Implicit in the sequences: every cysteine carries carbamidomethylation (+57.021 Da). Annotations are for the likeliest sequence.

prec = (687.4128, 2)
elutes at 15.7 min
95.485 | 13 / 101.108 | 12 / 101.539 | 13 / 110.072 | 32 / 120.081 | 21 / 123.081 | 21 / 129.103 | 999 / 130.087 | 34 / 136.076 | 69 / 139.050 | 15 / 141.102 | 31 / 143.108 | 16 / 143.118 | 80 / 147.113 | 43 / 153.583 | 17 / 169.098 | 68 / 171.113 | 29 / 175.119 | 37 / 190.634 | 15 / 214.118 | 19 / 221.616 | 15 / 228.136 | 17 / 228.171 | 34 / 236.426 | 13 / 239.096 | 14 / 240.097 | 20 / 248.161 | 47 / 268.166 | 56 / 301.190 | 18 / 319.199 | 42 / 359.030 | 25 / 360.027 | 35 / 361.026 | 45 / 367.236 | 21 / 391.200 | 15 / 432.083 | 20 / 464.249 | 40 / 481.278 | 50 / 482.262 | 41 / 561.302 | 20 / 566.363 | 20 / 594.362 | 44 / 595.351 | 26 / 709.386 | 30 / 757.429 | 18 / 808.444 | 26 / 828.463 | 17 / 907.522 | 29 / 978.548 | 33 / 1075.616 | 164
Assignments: {"101.108": "K immonium", "129.103": "y1-H2O", "130.087": "y1-NH3", "136.076": "Y immonium", "143.118": "a2", "147.113": "y1", "171.113": "b2", "248.161": "y2", "268.166": "int PAV", "301.190": "y3-H2O", "319.199": "y3", "367.236": "int PAVV", "391.200": "int NIY", "464.249": "y4-H2O", "481.278": "y9-NH3²⁺", "482.262": "y4", "566.363": "b6", "594.362": "int PAVVNI", "595.351": "y5", "709.386": "y6", "808.444": "y7", "907.522": "y8", "978.548": "y9", "1075.616": "y10"}
Rank 1: AVKPAVVNIYATK
Confidence: confident
Competing matches: n/a
Mods: none; Matched intensity: 76%; Protein's organism: Nitrospira moscoviensis

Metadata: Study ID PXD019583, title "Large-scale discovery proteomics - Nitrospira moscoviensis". Organism: Nitrospira moscoviensis. Recorded for this sample: strain: M-1; genome: NZ_CP011801.1; material: cells; medium: NOB mineral salts medium with nitrite; setting: membrane bioreactor, steady state; extract: membrane protein fraction (DDM solubilised). The proteins were cleaved with trypsin. The mass spectrometer was Q Exactive.